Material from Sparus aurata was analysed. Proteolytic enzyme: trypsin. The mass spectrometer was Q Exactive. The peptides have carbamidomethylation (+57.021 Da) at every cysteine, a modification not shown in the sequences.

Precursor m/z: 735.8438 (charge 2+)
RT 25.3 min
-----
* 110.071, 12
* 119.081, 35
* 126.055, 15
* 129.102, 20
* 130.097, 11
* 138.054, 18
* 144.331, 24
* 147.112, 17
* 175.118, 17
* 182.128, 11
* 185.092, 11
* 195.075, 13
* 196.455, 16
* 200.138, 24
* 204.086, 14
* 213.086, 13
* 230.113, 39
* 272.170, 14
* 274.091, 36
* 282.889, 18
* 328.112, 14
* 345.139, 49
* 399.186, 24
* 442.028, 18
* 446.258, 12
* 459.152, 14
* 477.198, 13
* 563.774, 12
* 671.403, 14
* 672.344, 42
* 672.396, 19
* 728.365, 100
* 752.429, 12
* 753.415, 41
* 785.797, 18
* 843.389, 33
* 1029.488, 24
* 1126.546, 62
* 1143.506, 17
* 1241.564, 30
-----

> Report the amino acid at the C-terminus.
That is arginine (R).

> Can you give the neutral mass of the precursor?
Result 1469.673 Da; calc: (m/z − 1.00728) × 2.

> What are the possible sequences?
TQDPSVDPQAQER [near certain, 99%]

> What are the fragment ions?
y1 175.118
internal PS 185.092
b2-17 213.086
b2 230.113
b3-17 328.112
b3 345.139
internal DPSV 399.186
y10^2+ 563.774
y6 728.365
y7 843.389
y9 1029.488
y10 1126.546
y11 1241.564

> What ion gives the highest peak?
It is y6 at m/z 728.365: the last 6 residues (PQAQER), charge 1+.

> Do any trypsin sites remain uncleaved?
No, none.

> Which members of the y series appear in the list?
y1, y6, y7, y9, y10 and y11.

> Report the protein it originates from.
Spectrin repeat containing, nuclear envelope family member 3 (SYNE3, A0A671XAG0), residues 184 to 196.